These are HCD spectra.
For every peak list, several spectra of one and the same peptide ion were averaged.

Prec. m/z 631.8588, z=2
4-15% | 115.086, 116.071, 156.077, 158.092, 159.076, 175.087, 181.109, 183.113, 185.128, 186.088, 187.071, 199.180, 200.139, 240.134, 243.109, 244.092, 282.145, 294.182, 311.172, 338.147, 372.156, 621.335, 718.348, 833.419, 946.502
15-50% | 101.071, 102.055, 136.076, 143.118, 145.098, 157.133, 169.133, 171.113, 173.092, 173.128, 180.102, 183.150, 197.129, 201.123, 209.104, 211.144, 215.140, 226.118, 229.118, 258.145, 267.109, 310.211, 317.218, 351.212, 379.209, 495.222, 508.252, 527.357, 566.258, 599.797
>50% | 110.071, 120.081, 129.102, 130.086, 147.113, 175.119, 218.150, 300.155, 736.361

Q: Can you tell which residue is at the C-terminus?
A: The residue is lysine (K).

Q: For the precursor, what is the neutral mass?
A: 1261.703 Da = 2 × (m/z − 1.00728).

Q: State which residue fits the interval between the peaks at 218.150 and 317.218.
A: Between the peaks lies a gap of 99.068, matching valine (V), for which the residue mass is 99.068.

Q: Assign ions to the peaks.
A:
* 147.113 = y(1)
* 218.150 = y(2)
* 317.218 = y(3)
* 527.357 = y(5)
* 171.113 = b(2)
* 379.209 = b(4)
* 508.252 = b(5)
* 621.335 = b(6)
* 311.172 = b(6)^2+
* 736.361 = b(7)
* 833.419 = b(8)
* 946.502 = b(9)
* 129.102 = y(1)-18
* 130.086 = y(1)-17
* 200.139 = y(2)-18
* 201.123 = y(2)-17
* 718.348 = b(7)-18
* 143.118 = a(2)
* 351.212 = a(4)
* 310.211 = PIV internal
* 338.147 = AHE internal
* 495.222 = HELD internal
* 102.055 = E immonium
* 110.071 = H immonium

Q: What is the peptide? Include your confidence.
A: AVAHELDPIVAK - almost certain

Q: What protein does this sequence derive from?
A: Galactokinase (galK, P0A6T3), residues 252 to 263.

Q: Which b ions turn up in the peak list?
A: b2, b4, b5, b6, b7, b8 and b9.